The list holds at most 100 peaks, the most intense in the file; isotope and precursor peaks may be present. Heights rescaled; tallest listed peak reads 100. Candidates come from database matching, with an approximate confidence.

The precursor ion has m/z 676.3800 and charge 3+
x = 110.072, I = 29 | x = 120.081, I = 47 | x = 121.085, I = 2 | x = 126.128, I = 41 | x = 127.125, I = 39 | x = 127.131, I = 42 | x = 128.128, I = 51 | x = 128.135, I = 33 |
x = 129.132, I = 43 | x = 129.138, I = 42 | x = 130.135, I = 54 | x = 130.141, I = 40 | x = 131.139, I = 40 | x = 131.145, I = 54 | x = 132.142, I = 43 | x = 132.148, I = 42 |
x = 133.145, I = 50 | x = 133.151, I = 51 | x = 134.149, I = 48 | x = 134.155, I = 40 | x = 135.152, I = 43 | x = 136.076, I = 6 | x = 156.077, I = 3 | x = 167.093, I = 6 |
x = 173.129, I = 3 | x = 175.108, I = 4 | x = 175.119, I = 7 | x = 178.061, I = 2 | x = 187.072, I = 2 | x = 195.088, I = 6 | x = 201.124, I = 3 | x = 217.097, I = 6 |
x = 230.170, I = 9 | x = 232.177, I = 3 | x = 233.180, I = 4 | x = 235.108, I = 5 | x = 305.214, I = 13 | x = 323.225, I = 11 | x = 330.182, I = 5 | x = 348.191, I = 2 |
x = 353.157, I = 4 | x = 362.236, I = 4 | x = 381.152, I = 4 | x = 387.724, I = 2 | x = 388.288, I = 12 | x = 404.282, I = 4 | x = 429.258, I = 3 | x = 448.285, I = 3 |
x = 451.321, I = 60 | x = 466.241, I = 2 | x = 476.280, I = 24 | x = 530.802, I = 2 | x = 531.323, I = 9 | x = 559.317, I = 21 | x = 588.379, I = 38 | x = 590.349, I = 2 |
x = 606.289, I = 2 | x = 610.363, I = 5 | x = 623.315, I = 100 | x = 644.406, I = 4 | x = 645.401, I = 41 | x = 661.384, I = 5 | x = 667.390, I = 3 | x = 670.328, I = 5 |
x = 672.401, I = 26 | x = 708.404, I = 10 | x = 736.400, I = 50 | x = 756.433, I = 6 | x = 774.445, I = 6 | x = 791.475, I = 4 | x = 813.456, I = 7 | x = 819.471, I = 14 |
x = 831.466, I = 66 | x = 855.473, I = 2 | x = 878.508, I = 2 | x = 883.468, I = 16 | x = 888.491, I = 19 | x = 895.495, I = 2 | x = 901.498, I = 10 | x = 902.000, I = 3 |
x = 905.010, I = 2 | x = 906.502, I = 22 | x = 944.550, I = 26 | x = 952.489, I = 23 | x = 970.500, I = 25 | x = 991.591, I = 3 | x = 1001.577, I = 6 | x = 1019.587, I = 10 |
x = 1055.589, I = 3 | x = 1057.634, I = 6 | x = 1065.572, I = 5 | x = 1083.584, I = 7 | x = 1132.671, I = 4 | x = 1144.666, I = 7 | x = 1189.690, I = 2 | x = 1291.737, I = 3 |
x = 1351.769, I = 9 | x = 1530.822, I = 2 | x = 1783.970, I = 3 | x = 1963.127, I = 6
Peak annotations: y1 +K[+304.2071] at 451.32 | y2 +H at 588.38 | y3 +G at 645.40 | y4 +E at 774.45 | y4^2 at 387.72 | y5 +G at 831.47 | y6 +I at 944.55 | y7 +L at 1057.63 | y8 +S at 1144.67 | y9 +F at 1291.74 | b1 +[+304.2071]-G at 362.24 | b2 +N at 476.28 | b3 +M[+15.9949] at 623.32 | b4 +L at 736.40 | b5 +F at 883.47 | b6 +S at 970.50 | b7 +L at 1083.58 | y4-H2O at 756.43 | y5-H2O at 813.46 | b3-CH4SO at 559.32 | b3-NH3 at 606.29 | b4-CH4SO at 672.40 | b5-CH4SO at 819.47 | b6-CH4SO at 906.50 | b6-H2O at 952.49 | b7-CH4SO at 1019.59 | b7-H2O at 1065.57 | b8-CH4SO at 1132.67 | b9-CH4SO at 1189.69 | a2 at 448.29 | a4 at 708.40 | a5 at 855.47 | a7 at 1055.59 | int GH-CO at 167.09 | int SL-CO at 173.13 | int GE at 187.07 | int GH at 195.09 | int SL at 201.12 | int FS-H2O at 217.10 | int FS at 235.11 | int LFS-H2O at 330.18 | int LFS at 348.19 | int GEGH at 381.15 | imm. H at 110.07 | imm. F at 120.08 | cleaved tag at 305.21 | reporter ion at 126.13 | reporter ion at 127.13 | reporter ion at 127.13 | reporter ion at 128.13 | reporter ion at 128.14 | reporter ion at 129.13 | reporter ion at 129.14 | reporter ion at 130.14 | reporter ion at 130.14 | reporter ion at 131.14 | reporter ion at 131.15 | reporter ion at 132.14 | reporter ion at 132.15 | reporter ion at 133.15 | reporter ion at 133.15 | reporter ion at 134.15 | reporter ion at 134.16 | reporter ion at 135.15 | imm. F M+1 at 121.09
Candidate: [+304.2071]-GNM[+15.9949]LFSLIGEGHK[+304.2071]
Match confidence: 0.99
Modifications: a TMTpro tag on the N-terminus, oxidation on M3 and a TMTpro tag on K13
Theoretical neutral mass: 2026.1167 Da
Explained intensity: 90%
Cleavages seen: 12 of 12
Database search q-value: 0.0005
Source protein: NHL repeat-containing protein 2 (NHLRC2, Q8NBF2)
Location: 172-184
Organism: Homo sapiens
Measured neutral mass: 2026.118 Da

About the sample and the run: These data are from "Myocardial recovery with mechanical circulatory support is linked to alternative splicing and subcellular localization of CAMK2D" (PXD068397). Sample organism: Homo sapiens. Protease: trypsin. Instrument: Q Exactive HF-X. These are deconvoluted peaks, so an ion of higher charge, the precursor included, can appear at its 1+ m/z.